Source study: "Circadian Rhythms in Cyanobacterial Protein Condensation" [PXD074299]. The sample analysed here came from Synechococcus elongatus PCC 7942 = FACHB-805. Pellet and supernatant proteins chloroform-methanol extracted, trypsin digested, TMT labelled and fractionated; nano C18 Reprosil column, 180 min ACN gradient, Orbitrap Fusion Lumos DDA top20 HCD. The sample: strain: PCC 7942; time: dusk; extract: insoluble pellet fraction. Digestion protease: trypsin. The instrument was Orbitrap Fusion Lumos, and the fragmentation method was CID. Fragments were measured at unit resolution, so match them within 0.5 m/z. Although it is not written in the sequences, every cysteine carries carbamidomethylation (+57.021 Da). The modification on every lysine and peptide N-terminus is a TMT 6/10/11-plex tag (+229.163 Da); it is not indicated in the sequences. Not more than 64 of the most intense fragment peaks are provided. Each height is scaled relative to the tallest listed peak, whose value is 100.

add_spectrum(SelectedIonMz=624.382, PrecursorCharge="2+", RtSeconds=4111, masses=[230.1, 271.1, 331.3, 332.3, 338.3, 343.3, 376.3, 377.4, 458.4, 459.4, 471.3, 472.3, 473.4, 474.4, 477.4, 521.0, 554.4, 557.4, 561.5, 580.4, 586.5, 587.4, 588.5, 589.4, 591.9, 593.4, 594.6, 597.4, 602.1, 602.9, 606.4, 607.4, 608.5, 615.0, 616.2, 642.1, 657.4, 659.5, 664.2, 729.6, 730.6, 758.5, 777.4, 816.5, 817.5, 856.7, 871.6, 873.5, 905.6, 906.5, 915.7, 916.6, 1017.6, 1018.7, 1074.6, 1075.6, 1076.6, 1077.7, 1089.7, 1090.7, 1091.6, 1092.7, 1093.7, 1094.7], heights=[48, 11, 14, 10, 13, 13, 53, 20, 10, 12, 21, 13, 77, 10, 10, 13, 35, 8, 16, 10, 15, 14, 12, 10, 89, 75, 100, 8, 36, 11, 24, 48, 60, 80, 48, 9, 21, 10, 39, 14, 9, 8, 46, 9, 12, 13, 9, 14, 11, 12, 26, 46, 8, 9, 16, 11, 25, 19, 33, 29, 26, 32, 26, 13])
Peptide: LQLSSITTR
Confidence in the match: 95%
Modifications: only the fixed ones; Molecular formula: C51[13C]4H99N14[15N]O17; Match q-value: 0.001; Order not fixed by the main ion series: T7-R9
Annotated peaks: prec-H2O^2 (615.0); y7 (777.4); y6 (664.2); b2 (471.3); b1 (343.3); y8 (905.6); b6 (871.6); b5 (758.5)